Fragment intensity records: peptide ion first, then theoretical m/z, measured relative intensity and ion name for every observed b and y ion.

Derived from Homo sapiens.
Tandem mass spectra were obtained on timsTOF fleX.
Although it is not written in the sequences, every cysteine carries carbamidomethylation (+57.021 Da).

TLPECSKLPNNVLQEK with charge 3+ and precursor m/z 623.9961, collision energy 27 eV
471.256	15	y8 2+
517.298	12	y4
616.366	15	y5
635.362	25	y11 2+
715.377	23	y12 2+
730.409	9	y6
779.898	29	y13 2+
828.425	100	y14 2+
844.452	6	y7
929.476	14	b8
941.505	11	y8
1054.589	15	y9

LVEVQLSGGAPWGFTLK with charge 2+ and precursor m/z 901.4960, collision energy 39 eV
569.329	47	b5
682.413	100	b6
751.414	70	y6
769.445	37	b7
848.466	54	y7
883.488	60	b9
1033.547	42	y10
1120.579	63	y11

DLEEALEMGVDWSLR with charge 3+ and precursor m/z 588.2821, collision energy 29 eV
358.161	57	b3
375.235	73	y3
487.203	64	b4
558.241	76	b5
561.314	58	y4
671.325	63	b6
676.341	100	y5
775.410	14	y6
800.367	46	b7
832.431	51	y7
963.472	62	y8
988.429	12	b9

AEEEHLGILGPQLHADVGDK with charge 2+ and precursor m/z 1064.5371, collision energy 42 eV
319.161	100	y3
596.231	80	b5
709.315	52	b6
741.353	87	y7
992.505	60	b9
1049.526	13	b10
1079.548	67	y10
1249.654	74	y12

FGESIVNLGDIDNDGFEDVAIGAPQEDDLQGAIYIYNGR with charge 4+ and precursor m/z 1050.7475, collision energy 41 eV
346.183	60	y3
421.172	95	b4
509.247	70	y4
577.801	100	y10 2+
622.331	26	y5
633.324	65	b6
747.367	71	b7
785.394	58	y6
860.451	52	b8
898.478	23	y7
926.447	99	y16 2+
990.477	76	y18 2+
1026.537	60	y9
1032.500	68	b10
1047.019	56	y19 2+
1082.537	80	y20 2+
1145.584	50	b11
1382.706	73	y12
1497.733	57	y13

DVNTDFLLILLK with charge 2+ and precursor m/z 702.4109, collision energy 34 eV
260.197	60	y2
329.146	63	b3
373.281	68	y3
486.365	9	y4
545.220	74	b5
599.449	77	y5
712.533	57	y6
805.373	44	b7
859.602	100	y7
974.628	59	y8
1031.541	28	b9
1075.676	37	y9
1189.719	39	y10

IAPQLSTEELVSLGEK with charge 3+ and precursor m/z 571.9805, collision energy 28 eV
333.177	29	y3
373.226	62	y7 2+
410.240	100	b4
446.261	49	y4
523.324	37	b5
533.293	78	y5
610.356	31	b6
632.361	93	y6
711.404	35	b7
745.445	38	y7
765.406	62	y14 2+
800.925	27	y15 2+
840.446	20	b8
874.488	54	y8
969.489	24	b9
1003.531	30	y9
1082.573	43	b10
1104.578	15	y10
1304.694	37	y12

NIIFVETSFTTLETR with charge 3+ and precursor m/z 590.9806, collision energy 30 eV
228.134	37	b2
276.167	35	y2
341.218	52	b3
405.209	50	y3
488.287	46	b4
518.293	38	y4
587.355	40	b5
619.341	61	y5
642.328	41	y11 2+
715.862	28	y12 2+
716.398	28	b6
720.389	100	y6
817.445	26	b7
867.457	31	y7
904.477	18	b8
954.489	41	y8
1055.537	48	y9
1184.579	26	y10
1283.648	13	y11
1430.716	34	y12

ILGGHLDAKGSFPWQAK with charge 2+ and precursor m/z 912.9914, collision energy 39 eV
591.361	61	b6
629.341	69	y5
706.388	97	b7
776.409	58	y6
905.520	61	b9
920.462	69	y8
962.542	41	b10
1048.557	37	y9
1119.595	100	y10
1196.642	92	b12
1598.807	39	y15

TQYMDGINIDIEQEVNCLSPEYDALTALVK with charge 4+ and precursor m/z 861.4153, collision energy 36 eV
230.114	43	b2
393.177	22	b3
497.284	49	y9 2+
524.217	43	b4
531.350	37	y5
610.332	100	y11 2+
639.244	27	b5
644.434	14	y6
653.848	81	y12 2+
696.266	51	b6
715.471	48	y7
790.405	60	y14 2+
809.350	46	b7
830.498	53	y8
847.427	50	y15 2+
896.961	55	y16 2+
923.393	41	b8
961.482	40	y17 2+
993.562	33	y9
1025.512	33	y18 2+
1036.477	65	b9
1090.033	63	y19 2+
1122.604	43	y10
1151.504	35	b10
1204.089	78	y21 2+
1219.657	25	y11
1264.588	43	b11
1306.689	30	y12
1317.652	32	y23 2+
1393.630	28	b12

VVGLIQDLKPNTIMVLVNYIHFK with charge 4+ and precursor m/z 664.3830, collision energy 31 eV
199.144	10	b2
256.166	10	b3
294.181	3	y2
354.197	8	y5 2+
369.250	14	b4
411.219	10	y6 2+
431.240	14	y3
460.753	11	y7 2+
482.334	17	b5
517.295	22	y8 2+
544.324	20	y4
566.829	19	y9 2+
589.351	7	b11 2+
610.392	7	b6
632.350	18	y10 2+
639.874	20	b12 2+
688.892	10	y11 2+
696.417	10	b13 2+
707.388	33	y5
725.419	6	b7
739.415	12	y12 2+
761.937	24	b14 2+
811.471	19	b15 2+
821.430	100	y6
838.503	16	b8
844.963	33	y14 2+
868.013	11	b16 2+
909.011	12	y15 2+
917.547	4	b17 2+
920.499	82	y7
965.553	13	y16 2+
966.598	6	b9
1023.066	24	y17 2+
1033.583	47	y8
1056.100	7	b19 2+
1087.096	21	y18 2+
1112.642	6	b20 2+
1132.651	23	y9
1143.638	3	y19 2+
1200.180	4	y20 2+
1228.690	5	y21 2+
1254.706	5	b22 2+
1263.692	32	y10
1278.742	5	b12
1376.776	11	y11
1391.826	4	b13
1477.824	1	y12
1522.866	2	b14
1621.935	5	b15
1688.919	2	y14

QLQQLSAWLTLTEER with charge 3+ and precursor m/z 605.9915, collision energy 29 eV
304.162	15	y2
370.208	18	b3
374.695	40	y6 2+
433.204	12	y3
498.267	26	b4
534.252	35	y4
603.312	28	y10 2+
611.351	4	b5
647.336	44	y5
698.383	21	b6
748.384	100	y6
769.420	51	b7
844.454	11	y14 2+
861.468	49	y7
955.500	8	b8
1047.547	17	y8
1068.584	4	b9
1118.584	16	y9
1205.616	4	y10

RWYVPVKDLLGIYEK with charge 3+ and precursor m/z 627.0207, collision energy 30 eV
351.690	75	b5 2+
439.219	67	y3
506.251	48	b3
522.785	72	b8 2+
539.811	58	y9 2+
552.303	56	y4
579.327	36	b9 2+
605.319	60	b4
609.324	67	y5
637.871	31	y11 2+
664.380	43	b11 2+
720.922	61	b12 2+
722.408	33	y6
801.441	62	b6
802.453	35	b13 2+
835.492	40	y7
866.975	44	b14 2+
929.536	42	b7
950.519	100	y8
1044.562	59	b8
1078.614	33	y9